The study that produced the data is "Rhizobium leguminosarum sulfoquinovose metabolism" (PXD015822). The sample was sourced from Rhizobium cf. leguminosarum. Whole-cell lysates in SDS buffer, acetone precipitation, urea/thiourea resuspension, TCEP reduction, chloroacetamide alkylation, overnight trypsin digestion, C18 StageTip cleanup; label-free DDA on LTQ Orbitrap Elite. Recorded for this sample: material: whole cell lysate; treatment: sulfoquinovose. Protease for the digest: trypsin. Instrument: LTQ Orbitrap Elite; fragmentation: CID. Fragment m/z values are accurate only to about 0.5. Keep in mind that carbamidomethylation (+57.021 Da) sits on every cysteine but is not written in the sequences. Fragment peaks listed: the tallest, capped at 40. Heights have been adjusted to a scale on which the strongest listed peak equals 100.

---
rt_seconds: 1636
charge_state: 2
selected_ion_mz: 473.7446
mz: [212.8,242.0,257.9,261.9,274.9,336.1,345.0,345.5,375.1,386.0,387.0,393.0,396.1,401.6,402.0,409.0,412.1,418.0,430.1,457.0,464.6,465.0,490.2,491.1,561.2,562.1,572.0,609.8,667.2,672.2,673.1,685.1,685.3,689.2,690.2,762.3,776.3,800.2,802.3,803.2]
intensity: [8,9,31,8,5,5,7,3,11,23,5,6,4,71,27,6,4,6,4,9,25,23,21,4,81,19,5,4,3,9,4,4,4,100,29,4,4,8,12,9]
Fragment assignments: 257.9: b3 | 261.9: y2 | 345.0: y6++ | 375.1: y3 | 386.0: b4 | 387.0: b4 M+1 | 401.6: y7++ | 430.1: y8++ | 457.0: b5 | 464.6: prec-H2O++ | 490.2: y4 | 491.1: y4 M+1 | 561.2: y5 | 562.1: y5 M+1 | 572.0: b6 | 667.2: b7-H2O | 672.2: y6-NH3 | 673.1: y6-NH3 M+1 | 685.1: b7 | 689.2: y6 | 690.2: y6 M+1 | 800.2: b8 | 802.3: y7
Rank 1: SGLQADLDK
Confidence: high
Alternatives: n/a
Calculated mass: 945.4767 Da | Intensity explained: 79% | Measured neutral mass: 945.475 Da